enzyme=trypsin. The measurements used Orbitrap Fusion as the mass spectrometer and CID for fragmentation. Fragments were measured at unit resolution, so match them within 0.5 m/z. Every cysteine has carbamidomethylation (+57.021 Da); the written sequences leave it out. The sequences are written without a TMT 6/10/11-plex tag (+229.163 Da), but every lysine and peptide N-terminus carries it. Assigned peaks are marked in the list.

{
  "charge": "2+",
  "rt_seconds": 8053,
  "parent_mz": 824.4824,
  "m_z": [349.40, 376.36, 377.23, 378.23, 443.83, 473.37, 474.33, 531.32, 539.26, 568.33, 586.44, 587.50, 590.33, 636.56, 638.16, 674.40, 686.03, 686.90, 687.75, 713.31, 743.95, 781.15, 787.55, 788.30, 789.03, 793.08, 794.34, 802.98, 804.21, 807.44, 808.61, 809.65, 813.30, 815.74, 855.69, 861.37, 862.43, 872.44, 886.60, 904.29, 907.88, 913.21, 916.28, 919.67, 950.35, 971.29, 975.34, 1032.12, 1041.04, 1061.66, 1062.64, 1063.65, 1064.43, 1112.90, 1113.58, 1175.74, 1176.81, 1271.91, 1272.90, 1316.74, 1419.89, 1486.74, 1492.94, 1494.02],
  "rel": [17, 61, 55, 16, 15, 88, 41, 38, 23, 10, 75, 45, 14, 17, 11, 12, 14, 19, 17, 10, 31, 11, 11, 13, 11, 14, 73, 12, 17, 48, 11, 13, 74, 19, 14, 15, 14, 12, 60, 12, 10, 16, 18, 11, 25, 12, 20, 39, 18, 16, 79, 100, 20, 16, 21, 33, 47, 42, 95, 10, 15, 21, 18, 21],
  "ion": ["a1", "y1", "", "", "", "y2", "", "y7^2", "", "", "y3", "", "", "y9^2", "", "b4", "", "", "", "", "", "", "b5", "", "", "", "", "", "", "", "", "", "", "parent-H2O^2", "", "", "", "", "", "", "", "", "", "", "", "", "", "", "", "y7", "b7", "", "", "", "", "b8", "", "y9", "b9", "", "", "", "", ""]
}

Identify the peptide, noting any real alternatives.
FPISLCDIPK
Reliability: 99%

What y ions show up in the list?
y1, y2, y3, y7 and y9.

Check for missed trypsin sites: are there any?
No missed sites.

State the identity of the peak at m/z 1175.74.
The peak at m/z 1175.74 belongs to b8, i.e. the first 8 residues (FPISLCDI), charge 1+.